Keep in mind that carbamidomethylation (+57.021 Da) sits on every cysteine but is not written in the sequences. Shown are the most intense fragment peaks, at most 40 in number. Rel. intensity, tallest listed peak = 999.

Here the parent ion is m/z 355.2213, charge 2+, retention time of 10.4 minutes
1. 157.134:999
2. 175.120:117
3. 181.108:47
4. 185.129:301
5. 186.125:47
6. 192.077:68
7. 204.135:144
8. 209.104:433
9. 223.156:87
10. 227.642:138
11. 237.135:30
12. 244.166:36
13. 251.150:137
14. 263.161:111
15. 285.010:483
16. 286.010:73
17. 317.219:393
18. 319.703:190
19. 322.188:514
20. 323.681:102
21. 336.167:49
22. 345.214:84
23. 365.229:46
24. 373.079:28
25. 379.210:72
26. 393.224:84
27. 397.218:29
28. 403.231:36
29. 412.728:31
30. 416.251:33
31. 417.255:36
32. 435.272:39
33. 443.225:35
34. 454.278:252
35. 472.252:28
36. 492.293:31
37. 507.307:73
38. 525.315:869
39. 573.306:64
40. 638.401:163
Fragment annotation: 204.14 is y2 +GK; 317.22 is y3 +I; 454.28 is y4 +H; 227.64 is y4++; 525.32 is y5 +A; 263.16 is y5++; 638.40 is y6 +L; 319.70 is y6++; 185.13 is b2 +AL; 393.22 is b4 +AH; 186.13 is y2-H2O; 157.13 is a2; 365.23 is a4; 181.11 is internal-AH-CO; 209.10 is internal-AH; 223.16 is internal-HI-CO; 251.15 is internal-HI; 322.19 is internal-LAH; 379.21 is internal-AHIG; 435.27 is internal-LAHI
Assignment: ALAHIGK (confident, 99%)
Modifications: none; Molecular formula: C32H56N10O8; Theoretical neutral mass: 708.4283 Da; Precursor mass error: -0.3 ppm; Cleavages seen: 5 of 6; Neutral mass: 708.428 Da; Residues whose order the peaks leave open: G6-K7

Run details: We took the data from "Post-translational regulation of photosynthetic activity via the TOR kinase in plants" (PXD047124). Species: Nicotiana benthamiana. Sample details: material: leaf; treatment: biotin labelling; extract: streptavidin enrichment of biotinylated proteins. Peptides were generated by digestion with trypsin. Instrument used: Q Exactive. Fragmentation used: HCD.